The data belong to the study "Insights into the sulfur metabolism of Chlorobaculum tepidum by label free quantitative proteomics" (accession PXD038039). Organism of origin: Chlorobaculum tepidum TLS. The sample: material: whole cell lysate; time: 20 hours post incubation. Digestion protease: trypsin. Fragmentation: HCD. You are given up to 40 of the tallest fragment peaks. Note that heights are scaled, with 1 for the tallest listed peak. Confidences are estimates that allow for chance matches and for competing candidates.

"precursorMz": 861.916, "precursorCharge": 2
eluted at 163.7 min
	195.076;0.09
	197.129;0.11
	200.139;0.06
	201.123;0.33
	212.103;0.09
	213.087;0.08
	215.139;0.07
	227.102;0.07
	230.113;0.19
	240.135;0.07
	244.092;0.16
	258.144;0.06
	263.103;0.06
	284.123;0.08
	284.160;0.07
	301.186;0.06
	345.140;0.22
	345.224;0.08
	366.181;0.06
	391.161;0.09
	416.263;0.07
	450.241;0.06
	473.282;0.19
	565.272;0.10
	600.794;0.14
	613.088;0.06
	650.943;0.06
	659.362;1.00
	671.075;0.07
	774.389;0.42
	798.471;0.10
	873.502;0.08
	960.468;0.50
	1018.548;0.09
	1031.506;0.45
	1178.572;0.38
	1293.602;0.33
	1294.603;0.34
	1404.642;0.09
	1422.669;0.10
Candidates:
1) SLTQDFAWDWGAGLR, high
PTMs: none
Matched intensity: 78%
Cleavages seen: 10 of 14
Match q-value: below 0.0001
Taxon: Chlorobaculum tepidum
Measured neutral mass: 1721.817 Da
Residues the ladder does not order: S1-L2, T3-Q4, G13-R15
Peak assignments:
- 197.129: LT-H2O internal
- 201.123: b2
- 212.103: TQ-H2O internal
- 215.139: LT internal
- 230.113: TQ internal
- 244.092: QD internal
- 263.103: DF internal
- 284.160: b3-H2O
- 345.140: TQD internal
- 345.224: y3
- 391.161: QDF internal
- 416.263: y4
- 473.282: y5
- 659.362: y6
- 774.389: y7
- 960.468: y8
- 1031.506: y9
- 1178.572: y10
- 1293.602: y11
- 1294.603: y11 13C
- 1404.642: y12-NH3